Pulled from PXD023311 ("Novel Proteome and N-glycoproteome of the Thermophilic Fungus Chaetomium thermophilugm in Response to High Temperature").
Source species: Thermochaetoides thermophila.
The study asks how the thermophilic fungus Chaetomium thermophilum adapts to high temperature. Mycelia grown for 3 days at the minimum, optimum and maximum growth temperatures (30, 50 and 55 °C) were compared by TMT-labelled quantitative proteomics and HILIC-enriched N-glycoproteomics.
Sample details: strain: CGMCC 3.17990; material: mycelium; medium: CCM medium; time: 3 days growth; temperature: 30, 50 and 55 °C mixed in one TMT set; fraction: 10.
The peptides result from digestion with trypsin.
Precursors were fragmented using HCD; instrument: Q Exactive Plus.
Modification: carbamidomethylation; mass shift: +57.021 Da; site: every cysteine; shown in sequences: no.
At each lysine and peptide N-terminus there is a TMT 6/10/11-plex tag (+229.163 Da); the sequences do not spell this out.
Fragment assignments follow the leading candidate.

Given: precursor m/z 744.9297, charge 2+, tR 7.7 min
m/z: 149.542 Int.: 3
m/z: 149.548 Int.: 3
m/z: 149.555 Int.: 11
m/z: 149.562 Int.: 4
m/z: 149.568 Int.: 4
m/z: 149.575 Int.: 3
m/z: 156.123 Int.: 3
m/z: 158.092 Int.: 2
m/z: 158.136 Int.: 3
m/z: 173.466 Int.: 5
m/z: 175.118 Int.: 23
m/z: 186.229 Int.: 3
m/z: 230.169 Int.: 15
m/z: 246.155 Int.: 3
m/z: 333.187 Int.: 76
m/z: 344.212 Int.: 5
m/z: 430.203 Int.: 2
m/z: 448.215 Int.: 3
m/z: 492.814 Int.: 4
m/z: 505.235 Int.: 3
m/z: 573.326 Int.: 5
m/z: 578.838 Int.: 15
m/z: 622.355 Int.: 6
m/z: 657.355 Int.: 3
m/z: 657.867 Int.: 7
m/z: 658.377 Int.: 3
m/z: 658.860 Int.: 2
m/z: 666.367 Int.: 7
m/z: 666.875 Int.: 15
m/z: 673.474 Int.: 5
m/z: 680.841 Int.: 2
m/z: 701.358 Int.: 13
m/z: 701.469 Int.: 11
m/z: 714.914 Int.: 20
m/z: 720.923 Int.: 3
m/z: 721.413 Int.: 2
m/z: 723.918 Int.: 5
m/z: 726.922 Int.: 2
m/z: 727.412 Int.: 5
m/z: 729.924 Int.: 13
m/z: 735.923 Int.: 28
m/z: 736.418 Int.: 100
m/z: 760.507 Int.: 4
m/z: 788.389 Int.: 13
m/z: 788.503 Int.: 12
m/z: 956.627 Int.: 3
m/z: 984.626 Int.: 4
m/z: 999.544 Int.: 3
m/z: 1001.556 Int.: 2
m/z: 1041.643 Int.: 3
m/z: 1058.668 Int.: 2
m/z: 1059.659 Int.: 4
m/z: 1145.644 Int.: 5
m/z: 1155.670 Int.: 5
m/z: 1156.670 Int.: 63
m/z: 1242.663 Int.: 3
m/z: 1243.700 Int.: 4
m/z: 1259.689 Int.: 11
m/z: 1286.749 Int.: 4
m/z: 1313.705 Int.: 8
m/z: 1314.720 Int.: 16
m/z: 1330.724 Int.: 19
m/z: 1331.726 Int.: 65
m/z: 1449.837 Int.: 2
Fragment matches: [(175.12, "y1"), (246.16, "y2"), (333.19, "y3"), (448.22, "y4"), (505.24, "y5"), (701.36, "y7"), (788.39, "y8"), (1145.64, "y9"), (573.33, "y9(2+)"), (344.21, "b1"), (701.47, "b2"), (788.50, "b3"), (984.63, "b5"), (492.81, "b5(2+)"), (1041.64, "b6"), (1156.67, "b7"), (578.84, "b7(2+)"), (1243.70, "b8"), (622.36, "b8(2+)"), (657.87, "b9(2+)"), (158.09, "y1-NH3"), (430.20, "y4-H2O"), (673.47, "a2"), (760.51, "a3"), (956.63, "a5"), (735.92, "parent-H2O(2+)"), (736.42, "parent-NH3(2+)"), (230.17, "intact tag")]
Likeliest peptide: NKSPVGDSAR
Conf.: 99%
Close rivals: none in contention
Mods: only the fixed ones
Chemical formula: C57[13C]8H111N17[15N]2O20
Calculated mass: 1487.8462 Da
Mass error: -0.9 ppm
Share of listed intensity explained: 62%
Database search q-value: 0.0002
Protein: beta-glucosidase (CTHT_0070390, G0SHK8)
Position in protein: 189-198
Protein's organism: Chaetomium thermophilum
Observed mass: 1487.845 Da